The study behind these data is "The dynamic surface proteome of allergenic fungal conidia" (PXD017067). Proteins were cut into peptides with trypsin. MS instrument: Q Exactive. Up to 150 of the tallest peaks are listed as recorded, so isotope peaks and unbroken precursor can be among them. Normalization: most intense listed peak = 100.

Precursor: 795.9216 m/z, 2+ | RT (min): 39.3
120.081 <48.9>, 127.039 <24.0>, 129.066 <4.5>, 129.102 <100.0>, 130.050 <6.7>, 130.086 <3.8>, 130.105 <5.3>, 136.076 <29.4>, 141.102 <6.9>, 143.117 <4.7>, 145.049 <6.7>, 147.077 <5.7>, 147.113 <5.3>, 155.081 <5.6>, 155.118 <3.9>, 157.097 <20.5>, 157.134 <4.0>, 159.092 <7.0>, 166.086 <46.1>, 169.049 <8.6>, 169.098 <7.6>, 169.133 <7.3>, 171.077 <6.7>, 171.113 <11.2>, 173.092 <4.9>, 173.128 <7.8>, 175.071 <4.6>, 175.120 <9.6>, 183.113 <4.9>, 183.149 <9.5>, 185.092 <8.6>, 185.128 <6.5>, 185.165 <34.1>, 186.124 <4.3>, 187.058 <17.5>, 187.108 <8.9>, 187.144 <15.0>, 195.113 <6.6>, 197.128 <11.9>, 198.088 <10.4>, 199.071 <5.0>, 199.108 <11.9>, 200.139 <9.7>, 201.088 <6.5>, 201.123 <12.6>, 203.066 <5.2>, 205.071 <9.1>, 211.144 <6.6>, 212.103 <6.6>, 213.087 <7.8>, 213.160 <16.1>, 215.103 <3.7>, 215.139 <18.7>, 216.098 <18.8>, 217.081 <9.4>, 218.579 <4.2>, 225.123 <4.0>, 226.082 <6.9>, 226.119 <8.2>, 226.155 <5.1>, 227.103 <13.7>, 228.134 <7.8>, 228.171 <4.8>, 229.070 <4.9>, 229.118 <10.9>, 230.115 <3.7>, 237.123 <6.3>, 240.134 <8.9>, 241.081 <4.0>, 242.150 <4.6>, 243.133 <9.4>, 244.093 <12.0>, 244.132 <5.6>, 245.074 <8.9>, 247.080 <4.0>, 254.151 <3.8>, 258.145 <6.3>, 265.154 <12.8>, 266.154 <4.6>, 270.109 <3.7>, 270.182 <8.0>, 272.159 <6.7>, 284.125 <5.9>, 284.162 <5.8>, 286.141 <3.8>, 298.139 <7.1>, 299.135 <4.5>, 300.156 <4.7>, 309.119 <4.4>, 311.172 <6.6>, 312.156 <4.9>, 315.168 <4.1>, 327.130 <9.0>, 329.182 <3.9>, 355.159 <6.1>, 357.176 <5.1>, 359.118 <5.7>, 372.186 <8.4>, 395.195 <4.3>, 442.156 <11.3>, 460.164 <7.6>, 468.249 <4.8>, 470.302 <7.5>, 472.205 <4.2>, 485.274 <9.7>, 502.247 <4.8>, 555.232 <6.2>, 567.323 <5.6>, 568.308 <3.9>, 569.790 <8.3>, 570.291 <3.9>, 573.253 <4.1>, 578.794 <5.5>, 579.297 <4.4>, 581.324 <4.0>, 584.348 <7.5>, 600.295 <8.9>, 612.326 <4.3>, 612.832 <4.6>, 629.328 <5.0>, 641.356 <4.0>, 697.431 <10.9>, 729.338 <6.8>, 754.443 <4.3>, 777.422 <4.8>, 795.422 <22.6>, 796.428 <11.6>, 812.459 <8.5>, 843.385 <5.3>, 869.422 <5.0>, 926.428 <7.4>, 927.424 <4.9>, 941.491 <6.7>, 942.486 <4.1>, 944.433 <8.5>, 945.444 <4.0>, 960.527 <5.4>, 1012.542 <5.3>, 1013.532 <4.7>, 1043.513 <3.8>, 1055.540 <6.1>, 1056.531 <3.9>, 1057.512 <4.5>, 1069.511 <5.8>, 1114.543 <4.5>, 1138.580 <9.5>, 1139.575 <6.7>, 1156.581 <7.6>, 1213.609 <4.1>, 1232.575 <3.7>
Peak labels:
y1 +F	166.086
y2 +V	265.154
b2 +LV	213.160
b4 +KE	470.302
b5 +N	584.348
b6 +I	697.431
b7 +D	812.459
b8 +E	941.491
b9 +N	1055.540
b10 +T	1156.581
b10^2+	578.794
y11-18	1232.575
b5-17	567.323
b10-18	1138.580
b10-18^2+	569.790
a2	185.165
int TIG-18	254.151
int IGV	270.182
int TIG	272.159
int NTI-18	311.172
int NTI	329.182
int ENI	357.176
int DEN	359.118
int KEN	372.186
int DENT	460.164
int ENID	472.205
int KENI	485.274
imm. F	120.081
b10-18^2+ 13C	570.291
b10^2+ 13C	579.297
b10-18 13C	1139.575
Candidate peptides: {"LVKENIDENTIGVF": 0.99}
Modified residues: none; Elemental formula: C71H115N17O24; Mass error: -0.9 ppm; Backbone bonds with an ion: 10 of 13